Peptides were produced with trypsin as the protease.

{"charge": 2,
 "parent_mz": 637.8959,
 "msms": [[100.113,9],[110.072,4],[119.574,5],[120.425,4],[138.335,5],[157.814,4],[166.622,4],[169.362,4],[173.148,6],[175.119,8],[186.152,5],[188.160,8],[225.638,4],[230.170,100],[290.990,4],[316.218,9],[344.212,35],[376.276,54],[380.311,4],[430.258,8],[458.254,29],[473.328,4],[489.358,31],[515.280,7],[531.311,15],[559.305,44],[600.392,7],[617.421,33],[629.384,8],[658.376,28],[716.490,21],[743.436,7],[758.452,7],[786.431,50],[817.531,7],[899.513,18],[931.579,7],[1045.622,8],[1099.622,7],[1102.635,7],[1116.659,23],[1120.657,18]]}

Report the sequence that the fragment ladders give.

Precursor m/z 637.8959, charge 2+, neutral mass 1273.777 Da.

For the y series, read from the C-terminus and start from water plus a proton (19.018):
y1 376.276: +357.258 = K(+229.16)
y2 489.358: +113.082 = L/I
y3 617.421: +128.063 = Q
y4 716.490: +99.069 = V
y5 817.531: +101.041 = T
y6 931.579: +114.048 = N
Last y ion to whole peptide (MH+): 343.21 = N with the terminal +229.16

Here is the b series, read from the N-terminus and starting from a proton (1.007):
b1 344.212: +343.205 = N with the terminal +229.16
b2 458.254: +114.042 = N
b3 559.305: +101.051 = T
b4 658.376: +99.071 = V
b5 786.431: +128.055 = Q
b6 899.513: +113.082 = L/I
Interval from the last b ion to the full peptide (MH+ less H2O): 357.26 = K(+229.16)

For the matched peptide, (tmt)-NNTVQIK(tmt), the calculated mass is 1273.776 Da. The steps do not tell L from I, so the letters chosen there are not shown by the ladders.

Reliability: 0.99
Explained peaks: y1 376.276 | y2 489.358 | y3 617.421 | y4 716.490 | y5 817.531 | y6 931.579 | b1 344.212 | b2 458.254 | b3 559.305 | b4 658.376 | b5 786.431 | b6 899.513 | y3-NH3 600.392 | a1 316.218 | a2 430.258 | a3 531.311 | p-NH3++ 629.384 | cleaved tag 230.170